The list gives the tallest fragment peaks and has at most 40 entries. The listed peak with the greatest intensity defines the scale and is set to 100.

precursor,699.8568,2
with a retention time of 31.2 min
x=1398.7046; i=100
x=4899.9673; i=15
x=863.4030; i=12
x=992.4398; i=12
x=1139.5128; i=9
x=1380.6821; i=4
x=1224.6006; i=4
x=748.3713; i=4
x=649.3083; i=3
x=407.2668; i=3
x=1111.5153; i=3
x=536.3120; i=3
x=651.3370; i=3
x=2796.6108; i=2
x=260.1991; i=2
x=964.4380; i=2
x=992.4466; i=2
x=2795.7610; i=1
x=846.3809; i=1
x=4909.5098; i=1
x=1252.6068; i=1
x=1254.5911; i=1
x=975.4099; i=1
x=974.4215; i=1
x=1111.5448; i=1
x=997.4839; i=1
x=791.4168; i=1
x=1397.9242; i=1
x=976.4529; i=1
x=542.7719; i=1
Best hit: RYQSNVDEFIK
Confidence in the match: near certain, 99%
Mods: none; Mass error: +3.7 ppm; Share of listed intensity explained: 83%; Measured neutral mass: 1397.699 Da; Order not fixed by the main ion series: R1-N5
Explained peaks:
y2 260.1991
y3 407.2668
y4 536.3120
b5 649.3083
y5 651.3370
b6 748.3713
b7-NH3 846.3809
b7 863.4030
b8-H2O 974.4215
b8-NH3 975.4099
b8 992.4398
a9 1111.5153
b9 1139.5128
y10-H2O 1224.6006
b10 1252.6068
parent 1398.7046

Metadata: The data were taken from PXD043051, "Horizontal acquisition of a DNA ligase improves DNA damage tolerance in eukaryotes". Sample from Adineta vaga. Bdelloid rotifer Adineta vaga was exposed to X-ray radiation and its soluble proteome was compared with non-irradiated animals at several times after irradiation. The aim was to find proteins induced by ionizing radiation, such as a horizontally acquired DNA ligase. Sample details: material: whole animal soluble protein extract. The digest was prepared with trypsin. Which instrument? timsTOF Pro.